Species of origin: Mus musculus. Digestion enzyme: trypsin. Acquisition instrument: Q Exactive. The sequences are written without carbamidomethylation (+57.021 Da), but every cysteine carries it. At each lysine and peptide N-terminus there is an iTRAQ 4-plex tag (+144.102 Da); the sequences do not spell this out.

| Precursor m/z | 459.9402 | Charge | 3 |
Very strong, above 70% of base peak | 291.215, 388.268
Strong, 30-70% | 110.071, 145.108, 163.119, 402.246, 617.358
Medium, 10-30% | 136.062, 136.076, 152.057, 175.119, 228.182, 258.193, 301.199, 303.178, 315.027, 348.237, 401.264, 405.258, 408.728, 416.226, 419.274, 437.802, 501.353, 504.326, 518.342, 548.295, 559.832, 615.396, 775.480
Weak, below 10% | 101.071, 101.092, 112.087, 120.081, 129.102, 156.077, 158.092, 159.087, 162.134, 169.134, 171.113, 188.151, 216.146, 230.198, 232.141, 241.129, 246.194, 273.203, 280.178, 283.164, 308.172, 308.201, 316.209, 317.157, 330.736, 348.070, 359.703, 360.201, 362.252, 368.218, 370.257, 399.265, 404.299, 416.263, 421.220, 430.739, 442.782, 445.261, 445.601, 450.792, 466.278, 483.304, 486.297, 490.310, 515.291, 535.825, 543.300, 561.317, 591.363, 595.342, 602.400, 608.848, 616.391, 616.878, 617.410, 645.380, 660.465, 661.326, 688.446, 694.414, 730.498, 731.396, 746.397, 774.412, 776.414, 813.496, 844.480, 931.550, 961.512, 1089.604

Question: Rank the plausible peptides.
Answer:
- YTRPTPVQK: 99%

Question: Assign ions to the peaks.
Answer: y1 = 291.215; whole tag = 145.108; y2-NH3 = 402.246; y4 = 615.396; y2 = 419.274; b3-NH3 = 548.295; y2-H2O = 401.264; imm. Y = 136.076; y3 = 518.342; y6 = 813.496; y8++ = 535.825; b3++ = 283.164; b5-NH3 = 746.397; b6++ = 430.739; b1 = 308.172; y4++ = 308.201; y1-H2O = 273.203; imm. R-NH3 = 112.087; imm. Q = 101.071; a1 = 280.178

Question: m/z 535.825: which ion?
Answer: The ion at m/z 535.825 is y8++, corresponding to the last 8 residues (TRPTPVQK), charge 2+.

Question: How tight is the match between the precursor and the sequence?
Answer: The mass error is -2.3 ppm, as the calculated m/z is 459.9413.

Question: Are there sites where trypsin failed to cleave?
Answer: Zero.